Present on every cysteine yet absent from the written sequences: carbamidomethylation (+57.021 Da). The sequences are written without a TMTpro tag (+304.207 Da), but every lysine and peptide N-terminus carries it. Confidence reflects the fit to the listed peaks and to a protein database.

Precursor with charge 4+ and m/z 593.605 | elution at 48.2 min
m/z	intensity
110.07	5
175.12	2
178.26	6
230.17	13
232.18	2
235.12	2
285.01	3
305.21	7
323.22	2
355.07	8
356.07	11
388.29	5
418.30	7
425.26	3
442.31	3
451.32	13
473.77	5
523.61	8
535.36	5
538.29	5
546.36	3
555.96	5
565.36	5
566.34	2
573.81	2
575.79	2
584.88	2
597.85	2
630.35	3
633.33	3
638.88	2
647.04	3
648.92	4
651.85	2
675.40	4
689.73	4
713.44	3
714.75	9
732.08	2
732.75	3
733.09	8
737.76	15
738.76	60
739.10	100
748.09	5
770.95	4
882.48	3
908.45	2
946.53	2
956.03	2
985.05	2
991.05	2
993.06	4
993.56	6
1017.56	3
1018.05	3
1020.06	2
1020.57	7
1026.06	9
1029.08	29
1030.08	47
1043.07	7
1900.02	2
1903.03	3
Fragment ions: 451.32 y1+, 305.21 cleaved tag, 418.30 b1+, 473.77 b5++, 538.29 b6++, 535.36 y3++, 770.95 y7++, 648.92 y5++, 675.40 b3+, 442.31 y2++, 713.44 y6++, 546.36 b2+, 566.34 y8+++, 651.85 b8++, 946.53 b5+
Leading candidate: IQERDELNWKK, 90%
Modified residues: only the fixed ones
Molecular formula: C88[13C]21H178N22[15N]6O29
Theoretical neutral mass: 2370.3841 Da
Share of listed intensity explained: 14%
Backbone bonds with an ion: 9 of 10
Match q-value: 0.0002
Species: Mus musculus
Measured neutral mass: 2370.391 Da
Order taken from the database: L7-N8

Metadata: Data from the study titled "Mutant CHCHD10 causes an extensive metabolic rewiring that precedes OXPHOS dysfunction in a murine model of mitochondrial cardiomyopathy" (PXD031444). The sample analysed here came from Mus musculus. Sample conditions: material: heart. Protease for the digest: trypsin. Instrument and fragmentation method: Orbitrap Fusion Lumos, HCD.